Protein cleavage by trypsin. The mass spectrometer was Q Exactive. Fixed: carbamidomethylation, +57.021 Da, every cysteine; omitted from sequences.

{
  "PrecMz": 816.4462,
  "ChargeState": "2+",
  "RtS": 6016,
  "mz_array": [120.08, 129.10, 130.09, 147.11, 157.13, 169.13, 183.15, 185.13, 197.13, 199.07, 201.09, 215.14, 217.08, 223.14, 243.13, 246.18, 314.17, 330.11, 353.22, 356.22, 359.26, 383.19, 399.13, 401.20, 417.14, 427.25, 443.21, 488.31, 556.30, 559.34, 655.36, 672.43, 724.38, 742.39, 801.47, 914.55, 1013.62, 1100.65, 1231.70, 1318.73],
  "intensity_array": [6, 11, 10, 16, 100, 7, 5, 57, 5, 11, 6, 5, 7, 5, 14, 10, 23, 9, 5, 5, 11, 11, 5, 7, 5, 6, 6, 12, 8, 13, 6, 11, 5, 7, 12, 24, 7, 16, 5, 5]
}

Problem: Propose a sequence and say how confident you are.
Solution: AIESMSVLELAELVK (prob. 0.99)

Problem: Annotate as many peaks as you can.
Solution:
ion	m/z
y1-H2O	129.10
y1-NH3	130.09
y1	147.11
a2	157.13
b2	185.13
internal-ES-H2O	199.07
internal-AE	201.09
internal-IE-CO	215.14
internal-ES	217.08
internal-IE	243.13
y2	246.18
b3	314.17
internal-LEL	356.22
y3	359.26
b4-H2O	383.19
b4	401.20
internal-LELA	427.25
internal-ELAE	443.21
y4	488.31
y5	559.34
y6	672.43
y13 2+	724.38
y7	801.47
y8	914.55
y9	1013.62
y10	1100.65
y11	1231.70
y12	1318.73

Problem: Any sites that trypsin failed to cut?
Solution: Zero missed sites.

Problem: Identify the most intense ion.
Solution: The ion a2 accounts for m/z 157.13: the first 2 residues (AI), charge 1+, minus CO.

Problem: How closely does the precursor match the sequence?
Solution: The mass error is -4.5 ppm, as the calculated m/z is 816.4499.

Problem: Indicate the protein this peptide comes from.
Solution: Multifunctional fusion protein (rplJL, A0A0K2G9H7), residues 194 to 208.